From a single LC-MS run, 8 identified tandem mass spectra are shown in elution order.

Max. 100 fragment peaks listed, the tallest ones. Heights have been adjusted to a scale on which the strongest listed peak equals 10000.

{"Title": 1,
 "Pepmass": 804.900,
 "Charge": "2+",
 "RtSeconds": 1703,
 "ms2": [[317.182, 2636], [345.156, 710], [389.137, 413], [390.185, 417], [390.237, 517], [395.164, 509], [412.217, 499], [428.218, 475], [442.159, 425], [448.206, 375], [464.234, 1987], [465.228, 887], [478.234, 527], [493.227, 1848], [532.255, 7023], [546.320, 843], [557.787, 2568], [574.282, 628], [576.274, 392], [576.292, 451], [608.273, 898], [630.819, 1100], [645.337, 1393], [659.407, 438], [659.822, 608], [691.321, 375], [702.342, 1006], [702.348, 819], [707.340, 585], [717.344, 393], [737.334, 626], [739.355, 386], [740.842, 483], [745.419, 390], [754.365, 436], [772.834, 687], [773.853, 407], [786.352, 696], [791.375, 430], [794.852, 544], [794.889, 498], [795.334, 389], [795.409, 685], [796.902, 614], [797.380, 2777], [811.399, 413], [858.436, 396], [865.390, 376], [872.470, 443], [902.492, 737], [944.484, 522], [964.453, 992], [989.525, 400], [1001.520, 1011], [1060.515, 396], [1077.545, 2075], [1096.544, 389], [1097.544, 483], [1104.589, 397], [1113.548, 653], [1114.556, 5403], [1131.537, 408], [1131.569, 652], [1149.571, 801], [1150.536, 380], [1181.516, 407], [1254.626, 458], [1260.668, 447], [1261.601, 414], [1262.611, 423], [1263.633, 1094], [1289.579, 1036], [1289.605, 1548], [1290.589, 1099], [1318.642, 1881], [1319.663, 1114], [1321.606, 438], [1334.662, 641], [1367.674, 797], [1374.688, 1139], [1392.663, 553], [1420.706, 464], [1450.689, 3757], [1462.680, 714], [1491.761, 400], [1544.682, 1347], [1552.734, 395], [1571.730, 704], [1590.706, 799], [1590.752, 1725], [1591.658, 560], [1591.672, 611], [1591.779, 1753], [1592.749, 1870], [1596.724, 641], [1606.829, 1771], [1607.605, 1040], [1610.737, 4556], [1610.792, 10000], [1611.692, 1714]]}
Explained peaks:
ion	m/z
y(4)	532.255
y(9)-NH3	1114.556
b(9)	1077.545
y(5)	645.337
y(11)	1374.688
b(8)	964.453
b(12)	1462.680
y(9)	1131.569
b(6)	737.334
b(4)	478.234
y(7)-NH3^2	428.218
y(7)	872.470
b(9)-NH3	1060.515
b(7)	865.390
Best hit: YADKMQQVIPC(cam)QK
Reliability: 0.99
PTMs: carbamidomethylation on C11 | Share of listed intensity explained: 21% | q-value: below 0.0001

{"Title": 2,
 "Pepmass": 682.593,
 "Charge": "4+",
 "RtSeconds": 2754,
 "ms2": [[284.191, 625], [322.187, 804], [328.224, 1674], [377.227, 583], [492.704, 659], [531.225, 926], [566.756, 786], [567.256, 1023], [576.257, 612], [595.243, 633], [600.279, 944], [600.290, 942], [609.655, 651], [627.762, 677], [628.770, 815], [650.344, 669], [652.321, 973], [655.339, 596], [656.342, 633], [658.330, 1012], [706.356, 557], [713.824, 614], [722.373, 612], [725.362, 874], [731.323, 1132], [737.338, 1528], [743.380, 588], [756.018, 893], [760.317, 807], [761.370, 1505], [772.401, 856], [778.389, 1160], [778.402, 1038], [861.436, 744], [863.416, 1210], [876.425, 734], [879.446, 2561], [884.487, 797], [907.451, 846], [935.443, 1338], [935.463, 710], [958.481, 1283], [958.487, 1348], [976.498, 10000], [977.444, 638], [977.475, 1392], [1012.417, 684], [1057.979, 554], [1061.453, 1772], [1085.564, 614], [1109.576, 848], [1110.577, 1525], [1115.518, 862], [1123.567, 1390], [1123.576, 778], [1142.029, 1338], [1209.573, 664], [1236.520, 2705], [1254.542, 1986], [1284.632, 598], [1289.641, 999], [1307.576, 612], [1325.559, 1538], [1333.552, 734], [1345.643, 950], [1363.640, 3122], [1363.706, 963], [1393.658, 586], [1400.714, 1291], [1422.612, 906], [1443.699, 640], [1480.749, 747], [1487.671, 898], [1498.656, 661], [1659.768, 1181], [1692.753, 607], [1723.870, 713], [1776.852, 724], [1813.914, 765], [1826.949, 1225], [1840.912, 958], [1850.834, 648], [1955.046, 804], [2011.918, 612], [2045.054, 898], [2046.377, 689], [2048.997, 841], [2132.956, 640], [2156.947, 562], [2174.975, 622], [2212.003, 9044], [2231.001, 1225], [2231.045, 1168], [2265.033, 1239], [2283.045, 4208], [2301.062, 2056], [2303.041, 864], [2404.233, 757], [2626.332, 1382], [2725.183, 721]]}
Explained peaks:
ion	m/z
y(8)	976.498
y(18)-H2O	2212.003
y(19)-H2O	2283.045
y(7)	879.446
y(19)	2301.062
b(3)	328.224
y(6)-NH3	761.370
y(9)	1123.567
y(22)	2626.332
y(8)-H2O	958.487
y(19)-H2O^2	1142.029
y(6)	778.389
internal PFPTQC(cam)	731.323
y(11)-H2O	1289.641
internal PYTTH	600.279
y(18)^2	1115.518
y(7)-H2O	861.436
b(15)^2	876.425
y(5)	650.344
y(15)-H2O	1850.834
y(17)	2132.956
y(3)	377.227
y(17)-H2O^2	1057.979
Best hit: TLIVAPYTTHC(cam)YSPFPTQC(cam)LMVK
Reliability: 0.99
PTMs: carbamidomethylation on C11 and carbamidomethylation on C19 | Share of listed intensity explained: 39% | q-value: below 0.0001

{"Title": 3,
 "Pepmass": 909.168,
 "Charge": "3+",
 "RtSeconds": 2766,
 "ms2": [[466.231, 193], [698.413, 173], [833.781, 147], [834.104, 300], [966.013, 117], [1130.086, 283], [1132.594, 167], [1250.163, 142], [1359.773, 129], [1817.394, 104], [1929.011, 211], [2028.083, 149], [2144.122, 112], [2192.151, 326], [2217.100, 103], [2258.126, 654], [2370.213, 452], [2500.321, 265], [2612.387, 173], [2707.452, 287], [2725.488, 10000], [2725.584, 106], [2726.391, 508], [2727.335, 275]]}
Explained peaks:
ion	m/z
p	2725.488
y(19)	2258.126
y(16)	1929.011
b(6)	698.413
y(22)	2612.387
y(17)	2028.083
y(21)^3	833.781
y(21)^2	1250.163
b(12)	1359.773
Best hit: IIKIDDVIPSHQITLETDYDRIK
Reliability: 0.90
PTMs: none | Share of listed intensity explained: 77% | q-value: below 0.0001

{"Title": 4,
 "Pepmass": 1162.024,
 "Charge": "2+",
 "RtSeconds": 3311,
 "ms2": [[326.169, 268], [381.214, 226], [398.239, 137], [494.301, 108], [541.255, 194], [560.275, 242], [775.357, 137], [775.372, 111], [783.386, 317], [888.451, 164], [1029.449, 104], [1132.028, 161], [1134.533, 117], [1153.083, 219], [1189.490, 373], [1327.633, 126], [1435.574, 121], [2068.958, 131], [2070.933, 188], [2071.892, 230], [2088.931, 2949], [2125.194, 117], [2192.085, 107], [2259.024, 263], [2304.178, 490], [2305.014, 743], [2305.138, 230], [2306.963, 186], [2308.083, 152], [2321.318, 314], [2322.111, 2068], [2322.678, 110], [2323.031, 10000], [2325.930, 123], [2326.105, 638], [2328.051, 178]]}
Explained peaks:
ion	m/z
p	2323.031
y(18)	2088.931
y(10)	1189.490
y(7)	783.386
internal PEV	326.169
b(5)	560.275
b(18)-H2O	2071.892
y(3)	381.214
y(18)-H2O	2070.933
b(8)	888.451
b(7)	775.357
y(12)	1435.574
b(10)	1134.533
y(4)	494.301
y(9)	1029.449
Best hit: SFPEVNTLM(ox)VC(cam)DMSSDIFSK
Reliability: 0.90
PTMs: oxidation on M9 and carbamidomethylation on C11 | Share of listed intensity explained: 70% | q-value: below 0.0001

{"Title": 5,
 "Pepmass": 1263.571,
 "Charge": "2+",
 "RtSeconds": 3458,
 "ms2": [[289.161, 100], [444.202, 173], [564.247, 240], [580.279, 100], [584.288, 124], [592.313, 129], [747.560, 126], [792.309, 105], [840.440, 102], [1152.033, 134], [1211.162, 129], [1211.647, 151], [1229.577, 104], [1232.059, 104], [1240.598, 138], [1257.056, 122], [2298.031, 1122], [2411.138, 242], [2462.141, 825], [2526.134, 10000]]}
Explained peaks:
ion	m/z
p	2526.134
y(18)	2298.031
y(19)	2411.138
y(9)	1229.577
y(6)	840.440
y(2)	289.161
Best hit: DIPFFGFTDEQMEEYM(ox)KLNR
Reliability: 0.85
PTMs: oxidation on M16 | Share of listed intensity explained: 82% | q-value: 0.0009

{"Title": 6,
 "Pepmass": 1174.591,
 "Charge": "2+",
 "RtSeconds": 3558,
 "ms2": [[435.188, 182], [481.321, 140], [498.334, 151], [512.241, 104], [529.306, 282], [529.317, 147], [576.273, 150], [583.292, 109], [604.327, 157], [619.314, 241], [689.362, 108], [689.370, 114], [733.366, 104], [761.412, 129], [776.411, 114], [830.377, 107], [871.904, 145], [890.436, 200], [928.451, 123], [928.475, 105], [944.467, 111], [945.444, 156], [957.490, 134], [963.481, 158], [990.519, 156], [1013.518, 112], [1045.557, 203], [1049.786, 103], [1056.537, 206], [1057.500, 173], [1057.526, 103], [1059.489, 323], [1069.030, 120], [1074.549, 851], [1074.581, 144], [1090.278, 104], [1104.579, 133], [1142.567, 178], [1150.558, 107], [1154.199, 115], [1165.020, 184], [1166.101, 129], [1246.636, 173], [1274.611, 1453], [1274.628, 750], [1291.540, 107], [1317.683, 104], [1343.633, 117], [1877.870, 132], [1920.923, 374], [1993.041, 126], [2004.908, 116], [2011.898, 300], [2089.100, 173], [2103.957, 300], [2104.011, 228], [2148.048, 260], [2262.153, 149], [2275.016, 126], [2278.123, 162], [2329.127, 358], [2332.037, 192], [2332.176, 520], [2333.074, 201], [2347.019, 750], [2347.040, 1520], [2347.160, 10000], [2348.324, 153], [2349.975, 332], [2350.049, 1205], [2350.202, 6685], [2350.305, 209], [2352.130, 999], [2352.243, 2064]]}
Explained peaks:
ion	m/z
b(10)	1074.549
y(11)	1274.628
y(9)-NH3	1059.489
y(5)	529.306
b(6)	619.314
b(10)-H2O	1056.537
y(8)	890.436
b(4)	435.188
y(17)^2	957.490
y(7)	761.412
b(8)-H2O	830.377
b(7)	733.366
b(10)-NH3	1057.526
Best hit: M(ox)SSILANDLIPTWEMTPSVAR
Reliability: 0.90
PTMs: oxidation on M1 | Share of listed intensity explained: 10% | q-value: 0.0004

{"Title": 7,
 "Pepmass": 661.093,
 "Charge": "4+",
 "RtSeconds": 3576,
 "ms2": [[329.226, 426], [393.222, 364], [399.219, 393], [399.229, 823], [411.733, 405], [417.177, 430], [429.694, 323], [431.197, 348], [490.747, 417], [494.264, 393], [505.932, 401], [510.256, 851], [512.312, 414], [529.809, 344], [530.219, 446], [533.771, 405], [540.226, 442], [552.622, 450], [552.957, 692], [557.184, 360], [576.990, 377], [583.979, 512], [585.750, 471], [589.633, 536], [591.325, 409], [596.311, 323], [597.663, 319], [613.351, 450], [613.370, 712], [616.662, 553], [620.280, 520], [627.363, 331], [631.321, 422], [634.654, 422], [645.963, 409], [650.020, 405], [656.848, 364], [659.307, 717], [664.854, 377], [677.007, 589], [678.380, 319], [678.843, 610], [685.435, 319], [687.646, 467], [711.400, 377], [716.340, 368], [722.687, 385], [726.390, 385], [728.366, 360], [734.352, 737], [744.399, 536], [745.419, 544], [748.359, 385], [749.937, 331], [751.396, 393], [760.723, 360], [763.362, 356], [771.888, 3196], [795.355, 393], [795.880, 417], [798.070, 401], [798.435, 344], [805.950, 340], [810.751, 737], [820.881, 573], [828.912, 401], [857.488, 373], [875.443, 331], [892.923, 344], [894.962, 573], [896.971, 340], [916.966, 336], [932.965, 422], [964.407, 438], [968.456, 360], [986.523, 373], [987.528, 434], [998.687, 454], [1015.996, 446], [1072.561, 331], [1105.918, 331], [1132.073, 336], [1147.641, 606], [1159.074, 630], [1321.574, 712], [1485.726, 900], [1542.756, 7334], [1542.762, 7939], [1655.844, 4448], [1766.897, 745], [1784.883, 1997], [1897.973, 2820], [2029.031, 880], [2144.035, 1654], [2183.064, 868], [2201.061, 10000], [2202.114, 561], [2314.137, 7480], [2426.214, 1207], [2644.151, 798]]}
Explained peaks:
ion	m/z
y(19)	2201.061
y(20)	2314.137
y(13)	1542.756
y(14)	1655.844
y(13)^2	771.888
y(16)	1897.973
y(15)	1784.883
y(18)	2144.035
y(12)	1485.726
y(17)	2029.031
y(19)-H2O	2183.064
y(15)-H2O	1766.897
y(19)^3	734.352
y(14)^3 M+1	552.957
y(11)^2	678.843
y(17)^3	677.007
b(7)	744.399
y(14)^3	552.622
b(6)	613.351
b(9) M+1	987.528
internal IGDM	417.177
b(7)-H2O	726.390
b(8)	857.488
b(9)	986.523
p-NH3^4	656.848
y(13)-NH3^2	763.362
Best hit: TIIIGDMLELGEESMKEHQNILK
Reliability: 0.90
PTMs: none | Share of listed intensity explained: 54% | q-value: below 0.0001

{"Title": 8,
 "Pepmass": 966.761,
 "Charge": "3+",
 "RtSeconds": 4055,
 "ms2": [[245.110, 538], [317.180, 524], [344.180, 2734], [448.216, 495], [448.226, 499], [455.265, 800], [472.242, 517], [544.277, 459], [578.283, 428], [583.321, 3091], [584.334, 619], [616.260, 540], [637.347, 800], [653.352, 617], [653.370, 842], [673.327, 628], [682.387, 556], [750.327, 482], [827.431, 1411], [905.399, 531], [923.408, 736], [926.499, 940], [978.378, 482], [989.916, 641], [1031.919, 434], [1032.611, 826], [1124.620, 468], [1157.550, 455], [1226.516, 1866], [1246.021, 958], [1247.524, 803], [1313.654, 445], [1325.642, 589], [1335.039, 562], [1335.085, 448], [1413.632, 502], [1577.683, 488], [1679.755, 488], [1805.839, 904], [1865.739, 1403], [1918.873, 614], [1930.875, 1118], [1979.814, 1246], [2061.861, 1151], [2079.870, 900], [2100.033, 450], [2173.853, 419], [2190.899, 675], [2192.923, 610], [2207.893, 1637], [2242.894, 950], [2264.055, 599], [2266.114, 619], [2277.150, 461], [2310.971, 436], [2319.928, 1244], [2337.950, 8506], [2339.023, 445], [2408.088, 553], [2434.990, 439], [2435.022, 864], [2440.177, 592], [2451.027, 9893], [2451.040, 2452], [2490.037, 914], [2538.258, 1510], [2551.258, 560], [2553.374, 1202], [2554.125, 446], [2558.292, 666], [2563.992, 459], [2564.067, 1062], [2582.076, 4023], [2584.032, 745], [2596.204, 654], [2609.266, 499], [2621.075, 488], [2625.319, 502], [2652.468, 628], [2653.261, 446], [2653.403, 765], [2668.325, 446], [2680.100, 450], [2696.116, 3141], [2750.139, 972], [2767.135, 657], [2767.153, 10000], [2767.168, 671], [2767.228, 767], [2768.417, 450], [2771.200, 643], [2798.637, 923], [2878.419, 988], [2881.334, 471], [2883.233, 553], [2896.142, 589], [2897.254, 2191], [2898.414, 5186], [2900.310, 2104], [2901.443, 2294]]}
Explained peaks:
ion	m/z
b(23)	2767.153
b(20)	2451.027
b(19)	2337.950
b(21)	2582.076
b(22)	2696.116
internal EIT	344.180
b(15)	1865.739
b(19)-H2O	2319.928
b(17)-H2O	2061.861
b(21)-H2O	2564.067
b(23)-NH3	2750.139
b(17)	2079.870
b(18)-H2O	2190.899
b(16)^2	989.916
y(6)-NH3	673.327
y(3)	317.180
y(4)	448.226
b(8)	978.378
y(5)-NH3	544.277
b(17)-NH3^2	1031.919
Best hit: FEEDDDVQNVYHNMEITEELMNAL
Reliability: 0.90
PTMs: none | Share of listed intensity explained: 42% | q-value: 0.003

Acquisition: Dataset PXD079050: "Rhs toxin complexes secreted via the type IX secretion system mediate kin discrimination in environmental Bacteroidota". The specimen is from Chryseobacterium nematophagum. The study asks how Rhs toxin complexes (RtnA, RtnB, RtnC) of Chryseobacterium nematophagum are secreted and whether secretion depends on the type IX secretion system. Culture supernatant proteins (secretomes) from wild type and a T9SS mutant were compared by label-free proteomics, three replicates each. Experimental condition: material: culture supernatant (secreted proteins); time: overnight culture; extract: TCA precipitation. Digest: trypsin. Instrument | timsTOF HT.